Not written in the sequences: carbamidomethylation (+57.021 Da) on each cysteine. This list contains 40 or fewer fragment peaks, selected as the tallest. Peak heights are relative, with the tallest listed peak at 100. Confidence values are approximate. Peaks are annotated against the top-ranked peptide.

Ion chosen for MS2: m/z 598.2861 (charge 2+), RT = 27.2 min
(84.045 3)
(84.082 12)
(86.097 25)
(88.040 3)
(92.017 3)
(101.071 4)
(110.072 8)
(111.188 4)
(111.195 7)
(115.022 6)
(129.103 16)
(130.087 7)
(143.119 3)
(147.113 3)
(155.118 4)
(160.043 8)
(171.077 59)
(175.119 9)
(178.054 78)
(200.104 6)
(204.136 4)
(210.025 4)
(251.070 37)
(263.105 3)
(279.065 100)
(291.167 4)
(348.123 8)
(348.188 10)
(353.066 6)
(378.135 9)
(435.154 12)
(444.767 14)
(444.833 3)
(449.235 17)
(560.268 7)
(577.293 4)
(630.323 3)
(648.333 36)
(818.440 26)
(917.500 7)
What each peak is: y1 at 147.113, y2 at 204.136, y3 at 291.167, y4 at 348.188, y5 at 449.235, y6 at 577.293, y7 at 648.333, y9 at 818.440, y10 at 917.500, b2 at 279.065, b3 at 378.135, b4 at 435.154, y1-H2O at 129.103, y1-NH3 at 130.087, y6-NH3 at 560.268, y7-H2O at 630.323, a1 at 88.040, a2 at 251.070, int(AQ) at 200.104, int(M[+31.9898]V) at 263.105, Imm-Q-NH3 at 84.045, Imm-K-NH3 at 84.082, Imm-L/I at 86.097, Imm-Q at 101.071
Top hit: DM[+31.9898]VGIAQTGSGK (85%); other (15%)
Chemical formula: C47H82N14O20S
Protein's organism: Homo sapiens
Neutral mass: 1194.558 Da
Order not shown by the fragments: D1-M2

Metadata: Taxon: Homo sapiens. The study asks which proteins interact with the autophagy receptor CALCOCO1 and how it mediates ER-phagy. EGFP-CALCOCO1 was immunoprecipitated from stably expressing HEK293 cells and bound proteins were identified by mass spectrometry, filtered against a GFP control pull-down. Recorded for this sample: strain: Flp-In T-REx HEK293; material: cell lysate; genotype: stable expression of EGFP-CALCOCO1; treatment: bait: EGFP-CALCOCO1; extract: GFP immunoprecipitate. Cleaved with trypsin. Measured on Q Exactive (HCD).